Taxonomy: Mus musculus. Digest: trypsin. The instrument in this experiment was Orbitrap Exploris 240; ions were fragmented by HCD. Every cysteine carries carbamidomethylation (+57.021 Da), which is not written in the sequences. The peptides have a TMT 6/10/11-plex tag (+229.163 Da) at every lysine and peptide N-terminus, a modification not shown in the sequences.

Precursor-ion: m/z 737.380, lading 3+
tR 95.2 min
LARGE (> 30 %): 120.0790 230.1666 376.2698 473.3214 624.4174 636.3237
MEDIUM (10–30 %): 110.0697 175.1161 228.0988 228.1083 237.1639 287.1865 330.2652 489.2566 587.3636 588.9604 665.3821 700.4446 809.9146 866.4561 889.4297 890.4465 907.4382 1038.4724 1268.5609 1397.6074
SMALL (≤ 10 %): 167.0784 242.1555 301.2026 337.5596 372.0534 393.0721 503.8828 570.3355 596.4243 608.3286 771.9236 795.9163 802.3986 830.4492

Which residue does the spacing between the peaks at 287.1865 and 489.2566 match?
Gap: 202.0701 | Match: tryptophan (W) with oxidation | Residue mass: 202.0742

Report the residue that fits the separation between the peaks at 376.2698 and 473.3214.
The interval measures 97.0516 and matches proline (P), residue mass 97.0528.

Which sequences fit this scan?
GW[Oxidation]FPSSMTEEILNPK
Confidence in the match: 99%

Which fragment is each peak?
- 120.08: Imm-F
- 230.17: intact tag
- 237.16: y(2)++
- 287.19: b(1)
- 376.27: y(1)
- 473.32: y(2)
- 489.26: b(2)
- 570.34: y(3)-NH3
- 587.36: y(3)
- 608.33: a(3)
- 636.32: b(3)
- 700.44: y(4)
- 802.40: b(5)-H2O
- 889.43: b(6)-H2O
- 907.44: b(6)
- 1038.47: b(7)
- 1268.56: b(9)
- 1397.61: b(10)

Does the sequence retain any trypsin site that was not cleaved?
None present.

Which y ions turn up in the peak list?
y1, y2, y3 and y4.

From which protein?
Ephexin-1 (Ngef, Q8CHT1), residues 661 to 675.